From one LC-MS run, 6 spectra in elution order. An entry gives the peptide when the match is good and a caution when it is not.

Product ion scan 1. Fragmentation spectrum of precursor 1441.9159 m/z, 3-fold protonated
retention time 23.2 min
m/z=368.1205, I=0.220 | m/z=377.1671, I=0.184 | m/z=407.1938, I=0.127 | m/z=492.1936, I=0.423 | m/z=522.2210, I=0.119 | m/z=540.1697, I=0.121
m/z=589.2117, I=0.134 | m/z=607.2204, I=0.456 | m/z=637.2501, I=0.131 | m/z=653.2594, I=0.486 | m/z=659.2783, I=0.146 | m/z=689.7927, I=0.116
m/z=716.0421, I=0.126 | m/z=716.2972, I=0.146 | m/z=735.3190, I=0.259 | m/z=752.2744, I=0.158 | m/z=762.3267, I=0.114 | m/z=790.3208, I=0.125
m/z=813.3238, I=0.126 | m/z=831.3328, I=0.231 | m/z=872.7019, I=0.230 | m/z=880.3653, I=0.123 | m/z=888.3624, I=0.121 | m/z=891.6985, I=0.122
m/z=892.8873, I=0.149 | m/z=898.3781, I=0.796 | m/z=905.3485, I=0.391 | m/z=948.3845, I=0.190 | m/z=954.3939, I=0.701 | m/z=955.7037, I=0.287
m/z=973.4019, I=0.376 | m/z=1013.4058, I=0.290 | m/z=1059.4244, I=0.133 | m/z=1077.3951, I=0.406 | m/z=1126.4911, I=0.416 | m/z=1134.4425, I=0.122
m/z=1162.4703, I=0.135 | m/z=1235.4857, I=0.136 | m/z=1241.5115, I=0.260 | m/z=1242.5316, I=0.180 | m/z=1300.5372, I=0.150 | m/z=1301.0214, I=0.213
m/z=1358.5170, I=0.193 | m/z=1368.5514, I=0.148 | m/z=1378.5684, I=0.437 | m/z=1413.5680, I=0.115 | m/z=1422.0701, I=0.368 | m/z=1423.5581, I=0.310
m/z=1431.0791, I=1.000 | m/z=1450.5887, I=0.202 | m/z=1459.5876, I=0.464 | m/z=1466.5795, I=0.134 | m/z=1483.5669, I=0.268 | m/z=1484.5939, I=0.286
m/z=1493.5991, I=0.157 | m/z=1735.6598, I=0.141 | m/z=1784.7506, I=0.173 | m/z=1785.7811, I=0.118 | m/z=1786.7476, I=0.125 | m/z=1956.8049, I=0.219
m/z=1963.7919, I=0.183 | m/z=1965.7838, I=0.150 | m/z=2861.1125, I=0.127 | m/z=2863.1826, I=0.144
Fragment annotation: no ion series assigned
Likeliest peptide: no peptide assigned
Neutral mass: 4322.726 Da

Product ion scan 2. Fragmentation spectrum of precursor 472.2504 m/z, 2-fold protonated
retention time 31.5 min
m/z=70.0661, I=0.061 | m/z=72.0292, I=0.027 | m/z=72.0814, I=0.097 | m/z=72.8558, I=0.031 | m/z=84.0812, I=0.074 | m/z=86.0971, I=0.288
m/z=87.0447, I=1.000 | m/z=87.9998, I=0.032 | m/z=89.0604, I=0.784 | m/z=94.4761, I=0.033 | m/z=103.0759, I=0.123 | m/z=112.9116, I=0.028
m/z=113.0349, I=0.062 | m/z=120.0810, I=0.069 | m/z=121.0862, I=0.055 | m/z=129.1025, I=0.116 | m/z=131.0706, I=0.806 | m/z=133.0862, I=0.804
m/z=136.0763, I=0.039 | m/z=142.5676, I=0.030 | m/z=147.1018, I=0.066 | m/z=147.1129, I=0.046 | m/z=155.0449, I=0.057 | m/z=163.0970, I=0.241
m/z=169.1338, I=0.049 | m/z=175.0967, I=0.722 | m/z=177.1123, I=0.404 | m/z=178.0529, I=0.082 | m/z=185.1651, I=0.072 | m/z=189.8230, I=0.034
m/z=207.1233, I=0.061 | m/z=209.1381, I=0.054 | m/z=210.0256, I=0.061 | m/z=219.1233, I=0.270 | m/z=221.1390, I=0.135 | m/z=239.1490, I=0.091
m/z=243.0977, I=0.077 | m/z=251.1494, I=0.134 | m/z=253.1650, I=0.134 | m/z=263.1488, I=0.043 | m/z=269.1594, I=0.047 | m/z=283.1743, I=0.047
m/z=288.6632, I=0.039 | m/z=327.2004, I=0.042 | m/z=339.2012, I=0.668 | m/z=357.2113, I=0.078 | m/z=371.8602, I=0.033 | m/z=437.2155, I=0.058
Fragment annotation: no ion series assigned
Likeliest peptide: unknown
Neutral mass: 942.486 Da

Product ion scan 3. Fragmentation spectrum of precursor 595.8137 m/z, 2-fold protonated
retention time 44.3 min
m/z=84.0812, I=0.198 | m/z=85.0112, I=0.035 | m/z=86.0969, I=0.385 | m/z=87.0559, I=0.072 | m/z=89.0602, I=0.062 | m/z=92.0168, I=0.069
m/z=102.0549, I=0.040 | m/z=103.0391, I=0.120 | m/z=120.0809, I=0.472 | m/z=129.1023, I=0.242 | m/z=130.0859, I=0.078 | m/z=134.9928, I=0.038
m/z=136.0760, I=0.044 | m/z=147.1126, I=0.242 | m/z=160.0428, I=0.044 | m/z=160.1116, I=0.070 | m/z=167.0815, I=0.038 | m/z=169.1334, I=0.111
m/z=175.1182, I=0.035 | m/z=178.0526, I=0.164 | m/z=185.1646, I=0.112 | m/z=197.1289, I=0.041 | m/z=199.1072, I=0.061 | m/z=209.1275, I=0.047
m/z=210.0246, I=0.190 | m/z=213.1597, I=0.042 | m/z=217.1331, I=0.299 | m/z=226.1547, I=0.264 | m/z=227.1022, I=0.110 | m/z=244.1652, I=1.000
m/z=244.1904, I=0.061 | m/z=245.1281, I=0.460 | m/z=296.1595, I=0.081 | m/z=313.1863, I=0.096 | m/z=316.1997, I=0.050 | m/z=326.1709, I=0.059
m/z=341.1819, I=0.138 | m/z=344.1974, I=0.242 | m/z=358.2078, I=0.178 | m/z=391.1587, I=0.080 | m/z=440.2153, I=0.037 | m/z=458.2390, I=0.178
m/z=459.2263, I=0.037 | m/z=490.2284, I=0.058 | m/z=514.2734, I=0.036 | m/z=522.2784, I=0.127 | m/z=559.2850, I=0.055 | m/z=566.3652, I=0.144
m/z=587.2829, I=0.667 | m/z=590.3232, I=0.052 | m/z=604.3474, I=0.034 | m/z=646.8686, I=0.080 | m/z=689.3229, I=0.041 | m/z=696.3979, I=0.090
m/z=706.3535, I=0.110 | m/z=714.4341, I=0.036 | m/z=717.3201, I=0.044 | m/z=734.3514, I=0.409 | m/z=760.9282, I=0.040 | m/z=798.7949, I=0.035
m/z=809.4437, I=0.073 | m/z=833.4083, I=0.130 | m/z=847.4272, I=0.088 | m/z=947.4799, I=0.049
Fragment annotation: 84.0812 is imm(K-NH3); 86.0969 is imm(L/I); 87.0559 is imm(N); 120.0809 is imm(F); 129.1023 is y1-H2O; 130.0859 is y1-NH3; 147.1126 is y1; 226.1547 is y2-H2O; 244.1652 is y2; 341.1819 is y3-NH3; 358.2078 is y3; 706.3535 is a6; 734.3514 is b6
Likeliest peptide: WFIATDVNPK (tentative, 50%)
Neutral mass: 1189.613 Da

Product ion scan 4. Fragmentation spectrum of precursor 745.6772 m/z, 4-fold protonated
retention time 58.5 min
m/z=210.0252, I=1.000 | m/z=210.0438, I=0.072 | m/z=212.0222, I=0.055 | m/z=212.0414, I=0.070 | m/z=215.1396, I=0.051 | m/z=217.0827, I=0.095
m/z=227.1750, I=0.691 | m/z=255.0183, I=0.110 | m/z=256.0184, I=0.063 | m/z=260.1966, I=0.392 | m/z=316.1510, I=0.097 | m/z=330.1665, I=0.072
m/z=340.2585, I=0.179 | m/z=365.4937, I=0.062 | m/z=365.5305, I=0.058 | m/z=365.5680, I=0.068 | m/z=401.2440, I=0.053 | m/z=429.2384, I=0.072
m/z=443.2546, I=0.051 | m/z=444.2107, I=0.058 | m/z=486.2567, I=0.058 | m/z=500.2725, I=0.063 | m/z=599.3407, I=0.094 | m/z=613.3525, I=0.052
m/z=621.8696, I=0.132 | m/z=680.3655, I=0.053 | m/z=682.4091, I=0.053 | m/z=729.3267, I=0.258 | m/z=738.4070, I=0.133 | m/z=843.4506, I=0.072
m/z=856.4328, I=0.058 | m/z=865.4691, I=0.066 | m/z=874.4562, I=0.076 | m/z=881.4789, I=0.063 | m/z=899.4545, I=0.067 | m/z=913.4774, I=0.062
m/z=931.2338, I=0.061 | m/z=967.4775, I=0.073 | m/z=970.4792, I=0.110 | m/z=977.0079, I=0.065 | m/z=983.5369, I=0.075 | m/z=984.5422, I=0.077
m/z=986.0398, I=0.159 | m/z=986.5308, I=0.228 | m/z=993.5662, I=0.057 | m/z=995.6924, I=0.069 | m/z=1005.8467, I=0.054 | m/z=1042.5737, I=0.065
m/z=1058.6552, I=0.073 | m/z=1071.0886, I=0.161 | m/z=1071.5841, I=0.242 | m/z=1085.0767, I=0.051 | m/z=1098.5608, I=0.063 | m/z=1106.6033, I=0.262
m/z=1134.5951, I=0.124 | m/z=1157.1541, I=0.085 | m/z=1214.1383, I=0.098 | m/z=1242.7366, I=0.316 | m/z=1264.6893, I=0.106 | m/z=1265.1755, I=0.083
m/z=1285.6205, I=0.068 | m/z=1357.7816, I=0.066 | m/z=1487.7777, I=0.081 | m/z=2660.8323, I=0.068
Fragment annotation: 227.1750 is b2; 260.1966 is y2; 316.1510 is internal TDV; 330.1665 is internal LTD; 340.2585 is b3; 486.2567 is internal KEID; 599.3407 is y5-H2O; 613.3525 is y11-NH3 2+; 621.8696 is y11 2+; 986.0398 is y17 2+; 1042.5737 is y18 2+; 1058.6552 is y9; 1071.0886 is y19 2+; 1071.5841 is y19 2+ isotope; 1106.6033 is y20 2+; 1242.7366 is y11; 1357.7816 is y12
Likeliest peptide: LILLTDVAGILENKEDPSSLIKEIDIK (good, 90%)
Theoretical neutral mass: 2978.6791 Da
Neutral mass: 2978.680 Da
Residues the ladder does not order: L4-V7, L11-E15, P17-S18, S19-D25, I26-K27

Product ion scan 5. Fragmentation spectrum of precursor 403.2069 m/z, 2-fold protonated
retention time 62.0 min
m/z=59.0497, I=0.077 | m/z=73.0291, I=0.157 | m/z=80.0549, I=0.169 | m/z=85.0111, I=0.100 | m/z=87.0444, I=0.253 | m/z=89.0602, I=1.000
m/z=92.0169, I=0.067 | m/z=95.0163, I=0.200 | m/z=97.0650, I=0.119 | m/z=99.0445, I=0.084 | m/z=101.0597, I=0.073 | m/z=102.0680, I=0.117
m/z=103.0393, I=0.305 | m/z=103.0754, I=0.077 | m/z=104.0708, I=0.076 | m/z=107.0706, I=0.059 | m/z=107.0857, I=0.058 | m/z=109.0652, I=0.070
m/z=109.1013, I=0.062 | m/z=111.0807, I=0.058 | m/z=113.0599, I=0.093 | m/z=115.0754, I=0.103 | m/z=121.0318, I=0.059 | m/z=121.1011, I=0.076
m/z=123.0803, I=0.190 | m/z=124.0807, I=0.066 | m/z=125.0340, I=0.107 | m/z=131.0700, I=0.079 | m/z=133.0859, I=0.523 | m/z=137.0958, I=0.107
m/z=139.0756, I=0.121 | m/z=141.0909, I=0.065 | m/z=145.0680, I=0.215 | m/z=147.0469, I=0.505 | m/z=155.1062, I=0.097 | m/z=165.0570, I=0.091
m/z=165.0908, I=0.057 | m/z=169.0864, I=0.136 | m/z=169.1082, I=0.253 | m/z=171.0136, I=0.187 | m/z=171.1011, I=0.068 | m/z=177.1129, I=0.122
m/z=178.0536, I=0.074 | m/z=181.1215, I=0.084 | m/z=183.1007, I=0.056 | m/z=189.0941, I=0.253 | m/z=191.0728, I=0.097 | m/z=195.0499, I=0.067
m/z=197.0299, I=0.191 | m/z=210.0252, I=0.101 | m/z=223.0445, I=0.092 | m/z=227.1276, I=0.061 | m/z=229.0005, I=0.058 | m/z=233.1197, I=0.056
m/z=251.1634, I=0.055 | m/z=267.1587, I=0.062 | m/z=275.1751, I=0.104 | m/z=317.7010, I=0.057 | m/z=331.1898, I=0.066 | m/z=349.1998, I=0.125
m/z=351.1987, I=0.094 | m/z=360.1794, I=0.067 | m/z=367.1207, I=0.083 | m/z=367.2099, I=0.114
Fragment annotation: no ion series assigned
Likeliest peptide: unassigned
Neutral mass: 804.399 Da

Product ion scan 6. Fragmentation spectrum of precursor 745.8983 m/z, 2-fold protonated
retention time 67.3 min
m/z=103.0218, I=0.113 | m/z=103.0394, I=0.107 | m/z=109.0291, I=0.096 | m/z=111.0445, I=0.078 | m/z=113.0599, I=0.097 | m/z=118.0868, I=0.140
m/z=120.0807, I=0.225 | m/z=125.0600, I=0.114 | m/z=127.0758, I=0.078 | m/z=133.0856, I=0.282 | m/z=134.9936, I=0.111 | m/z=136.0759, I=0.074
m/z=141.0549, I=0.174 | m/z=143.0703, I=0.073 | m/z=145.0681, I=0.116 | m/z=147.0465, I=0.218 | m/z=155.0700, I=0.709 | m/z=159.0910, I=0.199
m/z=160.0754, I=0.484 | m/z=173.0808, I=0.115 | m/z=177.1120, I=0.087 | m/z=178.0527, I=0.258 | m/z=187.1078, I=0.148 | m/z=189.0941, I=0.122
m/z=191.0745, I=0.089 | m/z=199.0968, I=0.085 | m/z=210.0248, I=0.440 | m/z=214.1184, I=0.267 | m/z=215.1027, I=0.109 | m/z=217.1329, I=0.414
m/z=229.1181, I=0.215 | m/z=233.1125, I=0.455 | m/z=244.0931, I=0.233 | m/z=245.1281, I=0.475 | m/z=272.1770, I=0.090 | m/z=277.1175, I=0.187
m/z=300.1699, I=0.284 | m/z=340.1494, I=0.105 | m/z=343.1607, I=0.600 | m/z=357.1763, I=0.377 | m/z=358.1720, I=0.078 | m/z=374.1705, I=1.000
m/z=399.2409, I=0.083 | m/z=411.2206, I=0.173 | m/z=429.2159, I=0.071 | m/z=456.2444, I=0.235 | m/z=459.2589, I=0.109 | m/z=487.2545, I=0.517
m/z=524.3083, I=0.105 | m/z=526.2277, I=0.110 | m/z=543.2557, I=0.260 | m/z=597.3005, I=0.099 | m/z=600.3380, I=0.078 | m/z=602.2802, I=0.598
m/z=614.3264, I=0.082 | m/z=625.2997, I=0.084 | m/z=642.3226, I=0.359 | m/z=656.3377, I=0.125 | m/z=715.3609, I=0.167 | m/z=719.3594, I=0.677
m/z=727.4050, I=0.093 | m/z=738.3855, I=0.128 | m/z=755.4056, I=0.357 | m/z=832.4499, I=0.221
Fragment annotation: no ion series assigned
Likeliest peptide: none found
Neutral mass: 1489.782 Da

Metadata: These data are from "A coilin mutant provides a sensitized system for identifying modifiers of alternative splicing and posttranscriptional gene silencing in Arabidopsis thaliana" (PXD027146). This sample is of Arabidopsis thaliana origin. Sample conditions: strain: Col-0; material: seedlings; time: 2 weeks old. The proteins were cleaved with trypsin. Instrument used: Q Exactive. Fragmentation used: HCD.